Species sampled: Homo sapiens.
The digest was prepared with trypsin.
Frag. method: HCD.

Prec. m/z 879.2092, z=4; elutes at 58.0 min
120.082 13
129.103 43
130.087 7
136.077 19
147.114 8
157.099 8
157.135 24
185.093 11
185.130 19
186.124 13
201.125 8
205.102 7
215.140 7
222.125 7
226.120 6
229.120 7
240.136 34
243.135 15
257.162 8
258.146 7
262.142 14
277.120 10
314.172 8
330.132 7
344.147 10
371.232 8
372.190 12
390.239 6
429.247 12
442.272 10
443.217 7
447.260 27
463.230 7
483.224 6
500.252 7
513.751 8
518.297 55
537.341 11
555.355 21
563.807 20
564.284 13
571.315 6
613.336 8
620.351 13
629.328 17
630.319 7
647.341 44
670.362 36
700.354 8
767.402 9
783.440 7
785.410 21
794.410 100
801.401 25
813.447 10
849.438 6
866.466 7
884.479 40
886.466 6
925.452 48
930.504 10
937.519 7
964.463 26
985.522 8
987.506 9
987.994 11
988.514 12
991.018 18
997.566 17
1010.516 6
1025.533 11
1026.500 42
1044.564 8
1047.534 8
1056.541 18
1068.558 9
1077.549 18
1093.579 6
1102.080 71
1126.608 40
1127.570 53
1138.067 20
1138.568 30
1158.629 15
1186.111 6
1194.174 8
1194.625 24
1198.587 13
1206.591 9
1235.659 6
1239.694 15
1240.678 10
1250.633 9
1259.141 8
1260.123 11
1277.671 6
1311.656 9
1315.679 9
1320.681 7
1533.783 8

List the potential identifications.
AIEKIDDVLELYMGIRDIDLATTMFEAGKDK 99%

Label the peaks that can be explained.
120.082 is imm F, 129.103 is y1-H2O, 130.087 is y1-NH3, 136.077 is imm Y, 147.114 is y1, 157.135 is a2, 185.130 is b2, 186.124 is internal GK, 201.125 is internal ID-CO, 215.140 is internal IE-CO, 229.120 is internal ID, 240.136 is internal EK-H2O, 243.135 is internal IE, 257.162 is internal AGK, 258.146 is internal EK, 262.142 is y2, 277.120 is internal FE, 314.172 is b3, 330.132 is internal DDV, 344.147 is internal IDD, 371.232 is internal IEK, 372.190 is internal AGKD, 390.239 is y3, 429.247 is y4-H2O, 442.272 is b4, 443.217 is internal IDDV, 447.260 is y4, 463.230 is y8²⁺, 500.252 is internal RDID, 513.751 is y9²⁺, 518.297 is y5, 537.341 is b5-H2O, 555.355 is b5, 563.807 is b10²⁺, 564.284 is y10²⁺, 620.351 is b11²⁺, 629.328 is y6-H2O, 630.319 is y6-NH3, 647.341 is y6, 767.402 is b13²⁺, 785.410 is b7, 794.410 is y7, 866.466 is b8-H2O, 884.479 is b8, 925.452 is y8, 930.504 is b16²⁺, 991.018 is y18²⁺, 997.566 is b9, 1026.500 is y9, 1044.564 is b18²⁺, 1047.534 is y19-H2O²⁺, 1056.541 is y19²⁺, 1102.080 is b19²⁺, 1126.608 is b10, 1138.067 is y20²⁺, 1138.568 is y20²⁺+i, 1158.629 is b20²⁺, 1198.587 is y11, 1235.659 is b22-H2O²⁺, 1239.694 is b11, 1259.141 is y22²⁺, 1315.679 is y23²⁺

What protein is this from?
PDZ domain-containing protein GIPC2 (GIPC2, Q8TF65), residues 246 to 276.

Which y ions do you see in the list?
y1, y2, y3, y4, y5, y6, y7, y8, y9, y10, y11, y18, y19, y20, y22 and y23.

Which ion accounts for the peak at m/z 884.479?
Peak at m/z 884.479, assigned b8: the first 8 residues (AIEKIDDV), charge 1+.

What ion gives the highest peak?
Ion: y7. m/z: 794.410. Corresponds to the last 7 residues (FEAGKDK), charge 1+.